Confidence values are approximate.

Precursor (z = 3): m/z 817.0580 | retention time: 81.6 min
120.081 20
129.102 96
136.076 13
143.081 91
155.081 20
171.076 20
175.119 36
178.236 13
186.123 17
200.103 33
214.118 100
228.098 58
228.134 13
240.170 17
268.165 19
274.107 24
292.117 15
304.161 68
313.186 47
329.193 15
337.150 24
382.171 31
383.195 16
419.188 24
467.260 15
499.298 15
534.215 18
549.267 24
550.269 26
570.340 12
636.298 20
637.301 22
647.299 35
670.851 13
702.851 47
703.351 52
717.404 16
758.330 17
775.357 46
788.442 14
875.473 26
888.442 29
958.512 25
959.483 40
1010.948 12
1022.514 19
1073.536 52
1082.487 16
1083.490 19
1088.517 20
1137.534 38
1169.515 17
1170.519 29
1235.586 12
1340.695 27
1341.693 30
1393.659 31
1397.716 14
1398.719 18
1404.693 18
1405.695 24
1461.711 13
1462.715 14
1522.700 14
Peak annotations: 175.12 -> y_1 +R; 304.16 -> y_2 +E; 419.19 -> y_3 +D; 534.22 -> y_4 +D; 647.30 -> y_5 +L; 775.36 -> y_6 +Q; 888.44 -> y_7 +I; 959.48 -> y_8 +A; 1088.52 -> y_9 +E; 1235.59 -> y_10 +F; 1393.66 -> y_12 +GT; 1522.70 -> y_13 +E; 214.12 -> b_2 +[Carbamidomethyl]-VG; 313.19 -> b_3 +V; 758.33 -> y_6-NH3; 1010.95 -> y_17-NH3(2+); 129.10 -> a_1; 186.12 -> a_2; 120.08 -> imm(F); 136.08 -> imm(Y)
Sequence: [Carbamidomethyl]-VGVVQYSHEGTFEAIQLDDER
Estimated confidence: 75%
Other contenders: none close
Measured neutral mass: 2448.152 Da

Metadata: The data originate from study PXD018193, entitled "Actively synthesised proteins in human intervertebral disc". The sample originates from Homo sapiens. The sample: material: annulus fibrosus; treatment: ex vivo explant culture with heavy arginine and lysine in hypoxia (1% oxygen); time: 7 days; medium: arginine- and lysine-free alpha-MEM with 10% dialysed FBS, Arg6 and Lys4. Proteolysis was carried out with trypsin. Fragmentation: HCD; instrument: Orbitrap Fusion Lumos.